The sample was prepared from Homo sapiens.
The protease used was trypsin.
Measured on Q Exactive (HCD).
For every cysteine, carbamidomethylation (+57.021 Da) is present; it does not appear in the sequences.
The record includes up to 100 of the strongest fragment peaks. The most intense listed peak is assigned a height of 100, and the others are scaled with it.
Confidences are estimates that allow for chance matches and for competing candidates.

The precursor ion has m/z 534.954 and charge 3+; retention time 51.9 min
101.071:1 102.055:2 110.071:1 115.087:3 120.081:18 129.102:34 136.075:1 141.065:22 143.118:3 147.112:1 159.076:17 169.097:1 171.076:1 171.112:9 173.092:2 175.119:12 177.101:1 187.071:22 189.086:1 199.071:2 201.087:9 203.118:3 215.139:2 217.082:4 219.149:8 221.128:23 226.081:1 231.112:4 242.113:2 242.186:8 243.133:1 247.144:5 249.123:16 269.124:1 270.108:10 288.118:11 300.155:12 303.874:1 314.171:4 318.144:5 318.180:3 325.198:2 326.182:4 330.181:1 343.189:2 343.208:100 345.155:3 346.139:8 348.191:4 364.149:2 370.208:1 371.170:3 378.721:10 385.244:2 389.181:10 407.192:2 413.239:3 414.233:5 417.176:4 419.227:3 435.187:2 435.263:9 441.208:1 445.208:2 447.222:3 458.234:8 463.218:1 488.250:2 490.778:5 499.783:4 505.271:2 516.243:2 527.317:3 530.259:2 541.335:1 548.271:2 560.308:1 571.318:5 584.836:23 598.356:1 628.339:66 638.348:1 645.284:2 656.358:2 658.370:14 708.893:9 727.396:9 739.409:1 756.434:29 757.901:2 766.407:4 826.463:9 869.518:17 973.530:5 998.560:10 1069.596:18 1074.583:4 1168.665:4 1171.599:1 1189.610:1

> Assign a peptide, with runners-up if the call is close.
AN(deam)TFVAELKGLDPAR
Posterior probability: 0.99
Competing matches: -

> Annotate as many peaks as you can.
175.119 = y1, 343.208 = y3, 458.234 = y4, 571.318 = y5, 628.339 = y6, 756.434 = y7, 378.721 = y7^2+, 869.518 = y8, 435.263 = y8^2+, 998.560 = y9, 499.783 = y9^2+, 1069.596 = y10, 1168.665 = y11, 584.836 = y11^2+, 658.370 = y12^2+, 708.893 = y13^2+, 766.407 = y14^2+, 187.071 = b2, 288.118 = b3, 435.187 = b4, 325.198 = y3-18, 326.182 = y3-17, 441.208 = y4-17, 739.409 = y7-17, 370.208 = y7-17^2+, 490.778 = y9-18^2+, 757.901 = y14-17^2+, 270.108 = b3-18, 417.176 = b4-18, 516.243 = b5-18, 159.076 = a2, 407.192 = a4, 143.118 = internal-VA-28, 169.097 = internal-PA, 171.112 = internal-VA, 173.092 = internal-AE-28, 189.086 = internal-N(deam)T-28, 199.071 = internal-N(deam)T-18, 201.087 = internal-AE, 215.139 = internal-EL-28, 217.082 = internal-N(deam)T, 219.149 = internal-FV-28, 221.128 = internal-TF-28, 231.112 = internal-TF-18, 242.186 = internal-LK, 243.133 = internal-EL, 247.144 = internal-FV, 249.123 = internal-TF, 300.155 = internal-VAE, 314.171 = internal-AEL, 318.180 = internal-FVA, 330.181 = internal-TFV-18, 346.139 = internal-N(deam)TF-18, 348.191 = internal-TFV, 364.149 = internal-N(deam)TF, 413.239 = internal-VAEL, 414.233 = internal-KGLD, 419.227 = internal-TFVA, 447.222 = internal-FVAE, 463.218 = internal-N(deam)TFV, 102.055 = imm. E, 120.081 = imm. F

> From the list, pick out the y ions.
y1, y3, y4, y5, y6, y7, y8, y9, y10, y11, y12, y13 and y14.

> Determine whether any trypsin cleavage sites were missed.
Yes, 1; the enzyme did not cut after K9.